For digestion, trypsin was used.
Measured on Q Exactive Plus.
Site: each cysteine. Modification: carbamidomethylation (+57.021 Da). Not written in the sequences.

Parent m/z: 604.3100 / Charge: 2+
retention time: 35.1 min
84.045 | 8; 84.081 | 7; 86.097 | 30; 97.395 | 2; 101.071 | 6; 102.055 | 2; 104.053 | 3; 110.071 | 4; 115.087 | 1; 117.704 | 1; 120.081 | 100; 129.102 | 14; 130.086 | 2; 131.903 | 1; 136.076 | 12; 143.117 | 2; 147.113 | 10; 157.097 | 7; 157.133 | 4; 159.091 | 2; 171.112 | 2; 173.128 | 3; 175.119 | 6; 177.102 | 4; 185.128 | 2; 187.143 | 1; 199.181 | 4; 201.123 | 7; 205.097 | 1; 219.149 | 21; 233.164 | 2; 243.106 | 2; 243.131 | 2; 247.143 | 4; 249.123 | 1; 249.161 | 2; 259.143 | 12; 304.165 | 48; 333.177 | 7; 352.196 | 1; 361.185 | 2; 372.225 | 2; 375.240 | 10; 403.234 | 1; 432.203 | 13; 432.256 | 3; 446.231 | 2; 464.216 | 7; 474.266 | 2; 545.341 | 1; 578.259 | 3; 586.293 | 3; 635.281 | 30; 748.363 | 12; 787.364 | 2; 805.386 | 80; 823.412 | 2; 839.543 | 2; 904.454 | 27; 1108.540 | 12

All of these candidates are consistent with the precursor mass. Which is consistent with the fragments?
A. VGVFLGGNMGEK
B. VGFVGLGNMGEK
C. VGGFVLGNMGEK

Answer: B (VGFVGLGNMGEK).

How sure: very strong, 99%
Peak labels: y(1) = 147.113 | y(3) = 333.177 | y(4) = 464.216 | y(5) = 578.259 | y(6) = 635.281 | y(7) = 748.363 | y(8) = 805.386 | y(9) = 904.454 | y(11) = 1108.540 | b(2) = 157.097 | b(3) = 304.165 | b(4) = 403.234 | y(1)-NH3 = 130.086 | a(2) = 129.102 | a(4) = 375.240 | int. GL-CO = 143.117 | int. GL = 171.112 | int. GF-CO = 177.102 | int. GF = 205.097 | int. FV-CO = 219.149 | int. FV = 247.143 | int. GFVG = 361.185 | E-H2O immonium = 84.045 | K-NH3 immonium = 84.081 | L/I immonium = 86.097 | E immonium = 102.055 | M immonium = 104.053 | F immonium = 120.081